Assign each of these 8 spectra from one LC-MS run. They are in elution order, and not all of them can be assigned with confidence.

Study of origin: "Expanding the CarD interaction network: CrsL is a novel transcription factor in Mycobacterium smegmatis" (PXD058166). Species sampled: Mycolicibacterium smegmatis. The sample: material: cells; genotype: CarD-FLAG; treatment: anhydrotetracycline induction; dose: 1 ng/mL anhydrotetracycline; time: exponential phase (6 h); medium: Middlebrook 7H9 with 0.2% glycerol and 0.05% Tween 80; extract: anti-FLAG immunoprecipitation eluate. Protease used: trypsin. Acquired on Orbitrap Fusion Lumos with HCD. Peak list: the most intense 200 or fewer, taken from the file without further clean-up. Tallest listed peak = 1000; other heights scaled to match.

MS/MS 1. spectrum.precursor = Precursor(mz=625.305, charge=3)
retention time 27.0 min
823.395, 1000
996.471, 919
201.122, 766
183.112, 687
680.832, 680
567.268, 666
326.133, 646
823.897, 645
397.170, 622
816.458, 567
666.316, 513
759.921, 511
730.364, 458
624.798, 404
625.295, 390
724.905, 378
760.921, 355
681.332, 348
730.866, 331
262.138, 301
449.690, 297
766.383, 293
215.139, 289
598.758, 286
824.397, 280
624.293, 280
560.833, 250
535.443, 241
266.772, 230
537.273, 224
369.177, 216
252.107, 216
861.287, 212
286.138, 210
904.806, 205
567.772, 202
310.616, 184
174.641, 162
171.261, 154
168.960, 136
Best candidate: EVDAVINHGSSVEQAYR
How sure: 0.90
Share of listed intensity explained: 55%
Annotation: 201.122 [a2], 252.107 [internal NH], 286.138 [internal VDA], 326.133 [b3-H2O], 397.170 [b4-H2O], 537.273 [y4], 567.268 [y10²⁺], 567.772 [y10²⁺ isotope], 666.316 [y5], 680.832 [y12²⁺], 681.332 [y12²⁺ isotope], 730.364 [y13²⁺], 730.866 [y13²⁺ isotope], 823.395 [y15²⁺], 823.897 [y15²⁺ isotope], 824.397 [y15²⁺ 2nd isotope], 996.471 [y9]

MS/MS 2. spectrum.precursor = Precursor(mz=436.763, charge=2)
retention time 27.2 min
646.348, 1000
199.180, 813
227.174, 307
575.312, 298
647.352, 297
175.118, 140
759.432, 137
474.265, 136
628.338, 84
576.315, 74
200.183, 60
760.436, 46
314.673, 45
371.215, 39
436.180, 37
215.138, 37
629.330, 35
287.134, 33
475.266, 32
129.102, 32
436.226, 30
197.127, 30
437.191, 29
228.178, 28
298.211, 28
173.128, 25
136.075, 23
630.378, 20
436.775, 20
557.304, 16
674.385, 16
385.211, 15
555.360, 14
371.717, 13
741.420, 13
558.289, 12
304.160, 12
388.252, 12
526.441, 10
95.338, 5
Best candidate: LLATGLER
How sure: 0.99
Share of listed intensity explained: 90%
Annotation: 175.118 [y1], 199.180 [a2], 200.183 [a2 isotope], 227.174 [b2], 228.178 [b2 isotope], 287.134 [y2-NH3], 298.211 [b3], 304.160 [y2], 314.673 [y6-H2O²⁺], 371.215 [y7-H2O²⁺], 371.717 [y7-H2O²⁺ isotope], 474.265 [y4], 475.266 [y4 isotope], 557.304 [y5-H2O], 558.289 [y5-NH3], 575.312 [y5], 576.315 [y5 isotope], 628.338 [y6-H2O], 646.348 [y6], 647.352 [y6 isotope], 741.420 [y7-H2O], 759.432 [y7], 760.436 [y7 isotope]

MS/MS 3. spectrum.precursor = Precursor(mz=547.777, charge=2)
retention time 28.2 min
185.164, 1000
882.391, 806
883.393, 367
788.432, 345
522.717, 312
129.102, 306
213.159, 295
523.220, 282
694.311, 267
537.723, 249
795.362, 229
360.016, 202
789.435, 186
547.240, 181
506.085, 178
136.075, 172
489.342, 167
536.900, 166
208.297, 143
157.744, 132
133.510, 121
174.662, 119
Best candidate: VLSTFEDAGR
How sure: 0.90
Share of listed intensity explained: 48%
Annotation: 185.164 [a2], 213.159 [b2], 694.311 [y6], 795.362 [y7], 882.391 [y8], 883.393 [y8 isotope]

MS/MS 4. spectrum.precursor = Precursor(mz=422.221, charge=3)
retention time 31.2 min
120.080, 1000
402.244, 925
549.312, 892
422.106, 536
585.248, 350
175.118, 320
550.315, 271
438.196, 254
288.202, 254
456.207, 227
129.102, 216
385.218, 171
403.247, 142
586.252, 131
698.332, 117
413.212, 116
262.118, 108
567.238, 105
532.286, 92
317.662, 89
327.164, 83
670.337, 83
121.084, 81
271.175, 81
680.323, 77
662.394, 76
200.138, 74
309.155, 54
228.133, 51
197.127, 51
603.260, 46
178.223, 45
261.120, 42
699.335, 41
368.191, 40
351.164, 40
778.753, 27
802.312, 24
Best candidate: ESKEELFNLR
How sure: 0.99
Share of listed intensity explained: 75%
Annotation: 120.080 [imm(F)], 121.084 [imm(F) isotope], 175.118 [y1], 200.138 [internal NL-CO], 228.133 [internal NL], 262.118 [internal FN], 271.175 [y2-NH3], 288.202 [y2], 327.164 [b3-H2O], 385.218 [y3-NH3], 402.244 [y3], 403.247 [y3 isotope], 456.207 [b4-H2O], 532.286 [y4-NH3], 549.312 [y4], 550.315 [y4 isotope], 585.248 [b5-H2O], 586.252 [b5-H2O isotope], 603.260 [b5], 662.394 [y5], 698.332 [b6-H2O], 699.335 [b6-H2O isotope]

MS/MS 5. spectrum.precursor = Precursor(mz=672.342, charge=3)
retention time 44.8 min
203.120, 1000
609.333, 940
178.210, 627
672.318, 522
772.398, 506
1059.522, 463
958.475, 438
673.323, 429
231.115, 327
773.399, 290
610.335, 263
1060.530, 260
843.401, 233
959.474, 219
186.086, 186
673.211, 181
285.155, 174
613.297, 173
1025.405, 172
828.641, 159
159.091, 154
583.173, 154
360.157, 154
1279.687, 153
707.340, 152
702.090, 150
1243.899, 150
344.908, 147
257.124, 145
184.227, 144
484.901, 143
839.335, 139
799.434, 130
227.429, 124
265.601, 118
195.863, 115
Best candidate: MVELNQQITWYPEHVK
How sure: 0.90
Share of listed intensity explained: 55%
Annotation: 159.091 [imm(W)], 203.120 [a2], 231.115 [b2], 257.124 [internal QQ], 360.157 [b3], 609.333 [y5], 610.335 [y5 isotope], 772.398 [y6], 773.399 [y6 isotope], 843.401 [b7], 958.475 [y7], 959.474 [y7 isotope], 1059.522 [y8], 1060.530 [y8 isotope]

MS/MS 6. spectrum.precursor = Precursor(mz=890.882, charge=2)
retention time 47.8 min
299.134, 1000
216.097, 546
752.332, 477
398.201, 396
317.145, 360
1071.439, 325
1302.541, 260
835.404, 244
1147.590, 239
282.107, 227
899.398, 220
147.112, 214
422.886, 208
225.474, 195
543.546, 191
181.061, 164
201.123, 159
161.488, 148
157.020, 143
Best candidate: SQTVFM[+15.9949]GDFPMM[+15.9949]TEK
How sure: 0.45
Competing matches: SQTVFM[+15.9949]GDFPM[+15.9949]MTEK 0.40
These differ only in where the modification sits.
Annotation under the best match: 147.112 [y1], 201.123 [internal TV], 216.097 [b2], 299.134 [b3-H2O], 317.145 [b3], 398.201 [b4-H2O], 752.332 [y6], 835.404 [y7-CH4SO], 899.398 [y7], 1071.439 [y9]

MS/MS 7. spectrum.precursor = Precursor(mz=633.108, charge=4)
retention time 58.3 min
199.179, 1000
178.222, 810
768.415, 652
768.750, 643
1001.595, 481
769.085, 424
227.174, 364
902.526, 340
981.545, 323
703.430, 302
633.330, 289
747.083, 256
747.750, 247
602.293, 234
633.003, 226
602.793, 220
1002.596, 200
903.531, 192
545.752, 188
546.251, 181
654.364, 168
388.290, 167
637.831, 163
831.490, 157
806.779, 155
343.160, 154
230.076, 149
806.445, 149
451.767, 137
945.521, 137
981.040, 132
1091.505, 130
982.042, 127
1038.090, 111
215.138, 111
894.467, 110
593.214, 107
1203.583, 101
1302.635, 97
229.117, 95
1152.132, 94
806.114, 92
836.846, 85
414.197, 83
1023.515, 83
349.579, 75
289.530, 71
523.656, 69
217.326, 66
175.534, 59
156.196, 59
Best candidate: IINDLAERFPM[+15.9949]IVVAQTVDKLK
How sure: 0.90
Share of listed intensity explained: 58%
Annotation: 199.179 [a2], 227.174 [b2], 229.117 [internal DL], 230.076 [internal ND], 343.160 [internal IND], 388.290 [y3], 414.197 [internal NDLA], 451.767 [y8²⁺], 654.364 [y17³⁺], 703.430 [y6], 768.415 [y20³⁺], 768.750 [y20³⁺ isotope], 769.085 [y20³⁺ 2nd isotope], 806.114 [y21³⁺], 806.445 [y21³⁺ isotope], 806.779 [y21³⁺ 2nd isotope], 831.490 [y7], 902.526 [y8], 903.531 [y8 isotope], 945.521 [y16²⁺], 981.040 [y17²⁺], 1001.595 [y9], 1002.596 [y9 isotope]

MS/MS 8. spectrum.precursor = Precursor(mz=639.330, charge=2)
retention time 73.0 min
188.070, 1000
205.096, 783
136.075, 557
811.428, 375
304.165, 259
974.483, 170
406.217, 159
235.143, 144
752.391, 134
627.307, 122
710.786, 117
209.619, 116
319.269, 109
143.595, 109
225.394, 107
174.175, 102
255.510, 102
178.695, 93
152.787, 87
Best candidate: QGVGGEVLAYVW
How sure: 0.90
Share of listed intensity explained: 49%
Annotation: 136.075 [imm(Y)], 205.096 [y1], 304.165 [y2], 627.307 [b7], 811.428 [b9], 974.483 [b10]